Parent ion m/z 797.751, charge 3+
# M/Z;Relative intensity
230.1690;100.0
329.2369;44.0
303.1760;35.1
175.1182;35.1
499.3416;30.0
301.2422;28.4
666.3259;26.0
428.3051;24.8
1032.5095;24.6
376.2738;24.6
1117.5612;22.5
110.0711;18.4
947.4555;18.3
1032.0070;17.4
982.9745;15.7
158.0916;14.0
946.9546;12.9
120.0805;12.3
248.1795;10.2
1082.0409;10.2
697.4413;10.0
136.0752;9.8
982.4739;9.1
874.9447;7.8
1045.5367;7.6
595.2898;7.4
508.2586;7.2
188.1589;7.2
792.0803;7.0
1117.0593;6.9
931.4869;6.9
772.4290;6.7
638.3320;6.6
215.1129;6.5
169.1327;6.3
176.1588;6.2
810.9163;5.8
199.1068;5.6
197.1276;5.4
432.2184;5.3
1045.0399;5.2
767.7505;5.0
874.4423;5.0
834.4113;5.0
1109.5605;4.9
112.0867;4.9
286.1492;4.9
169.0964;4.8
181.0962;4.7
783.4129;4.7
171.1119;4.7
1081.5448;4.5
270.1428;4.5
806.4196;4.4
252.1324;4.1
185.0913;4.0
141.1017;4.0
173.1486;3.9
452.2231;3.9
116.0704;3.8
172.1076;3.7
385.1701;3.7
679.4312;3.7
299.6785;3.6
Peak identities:
  112.0867 imm R-NH3
  158.0916 y1-NH3
  175.1182 y1
  215.1129 y2-NH3
  230.1690 cleaved tag
  252.1324 int APT-H2O
  270.1428 int APT
  286.1492 y3-NH3
  301.2422 a1
  303.1760 y3
  329.2369 b1
  428.3051 b2
  432.2184 y4
  499.3416 b3
  679.4312 b5-H2O
  697.4413 b5
  772.4290 y7
  792.0803 parent-NH3³⁺
  946.9546 y17²⁺
  947.4555 y17²⁺ iso1
  982.4739 y18²⁺
  982.9745 y18²⁺ iso1
  1032.0070 y19²⁺
  1032.5095 y19²⁺ iso1
Likeliest peptide: [TMT6plex]-VVAPTISSPVC[Carbamidomethyl]QEQLVEAGR with a sodium ion in place of a proton (+21.982 Da) (unlocalised) - possible

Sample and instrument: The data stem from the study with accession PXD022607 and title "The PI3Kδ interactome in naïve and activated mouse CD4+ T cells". The sample derives from Mus musculus. Experimental condition: material: CD4+ T cell blasts; extract: streptavidin affinity purification; mixed: p110δ-AviTag vs control pull-down, unstimulated vs TCR-stimulated. The peptides result from digestion with trypsin. Peptides were fragmented with HCD and the spectra were recorded on Q Exactive Plus.